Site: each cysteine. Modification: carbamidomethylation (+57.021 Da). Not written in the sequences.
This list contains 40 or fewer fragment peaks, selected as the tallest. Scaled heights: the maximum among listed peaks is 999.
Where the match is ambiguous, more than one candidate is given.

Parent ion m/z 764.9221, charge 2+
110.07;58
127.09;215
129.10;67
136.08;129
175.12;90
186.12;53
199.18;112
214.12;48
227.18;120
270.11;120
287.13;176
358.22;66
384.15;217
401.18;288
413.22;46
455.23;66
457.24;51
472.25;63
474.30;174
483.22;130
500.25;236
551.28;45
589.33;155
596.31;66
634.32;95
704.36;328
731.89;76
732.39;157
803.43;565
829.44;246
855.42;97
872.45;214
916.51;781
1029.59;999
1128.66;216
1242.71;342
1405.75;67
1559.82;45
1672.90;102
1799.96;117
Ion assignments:
- y1, 175.12
- y4, 474.30
- y5, 589.33
- y6, 704.36
- y7, 803.43
- y8, 916.51
- y9, 1029.59
- y10, 1128.66
- y11, 1242.71
- b2, 287.13
- b3, 401.18
- b4, 500.25
- b2-NH3, 270.11
- b3-NH3, 384.15
- b4-NH3, 483.22
- b5-NH3, 596.31
- a4, 472.25
- int NV-CO, 186.12
- int LL-CO, 199.18
- int NV, 214.12
- int LL, 227.18
ID: DK[+43.0058]NVLLVDDSIVR, 80%; [+43.0058]-DKNVLLVDDSIVR, 10%
The site of the modification is ambiguous.
From protein: Amidophosphoribosyltransferase (purF, A0A2T4XWX2); Protein's organism: Enterobacter cloacae

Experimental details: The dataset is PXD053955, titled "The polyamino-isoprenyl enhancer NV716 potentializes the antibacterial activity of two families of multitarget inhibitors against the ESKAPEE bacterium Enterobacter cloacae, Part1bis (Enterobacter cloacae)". Taxon: Enterobacter cloacae. The proteins underwent trypsin digestion. The peptides were measured on Q Exactive Plus. Note that fragments of known charge are reported as if singly charged.